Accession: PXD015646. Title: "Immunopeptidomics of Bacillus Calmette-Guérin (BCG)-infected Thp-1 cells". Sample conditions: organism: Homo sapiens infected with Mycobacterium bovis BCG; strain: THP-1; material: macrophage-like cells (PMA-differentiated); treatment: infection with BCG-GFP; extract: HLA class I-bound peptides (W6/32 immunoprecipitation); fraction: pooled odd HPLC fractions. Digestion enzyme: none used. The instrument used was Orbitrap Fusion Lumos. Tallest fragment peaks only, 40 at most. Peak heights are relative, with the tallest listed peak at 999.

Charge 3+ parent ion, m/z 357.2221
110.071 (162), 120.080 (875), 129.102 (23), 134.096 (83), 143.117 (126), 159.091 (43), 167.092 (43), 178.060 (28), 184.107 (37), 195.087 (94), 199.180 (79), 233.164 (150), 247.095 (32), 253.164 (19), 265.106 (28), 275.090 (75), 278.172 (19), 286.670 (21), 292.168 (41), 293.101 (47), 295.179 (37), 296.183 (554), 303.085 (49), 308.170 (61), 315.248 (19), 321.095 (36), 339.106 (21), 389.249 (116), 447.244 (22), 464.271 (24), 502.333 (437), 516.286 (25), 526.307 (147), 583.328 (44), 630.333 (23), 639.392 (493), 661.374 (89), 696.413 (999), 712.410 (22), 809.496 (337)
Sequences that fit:
1. LFILGHLRT (confidence 0.55)
2. FILGHLRTL (confidence 0.35)
Precursor neutral mass: 1068.644 Da
Peak annotations (first sequence):
m/z 696.413: y6
m/z 120.080: imm(F)
m/z 809.496: y7
m/z 110.071: imm(H)
m/z 233.164: a2
m/z 526.307: y4
m/z 389.249: y3
m/z 195.087: internal GH
m/z 308.170: internal LGH
m/z 583.328: y5
m/z 167.092: internal GH-CO
m/z 292.168: y5(2+)
m/z 464.271: internal GHLR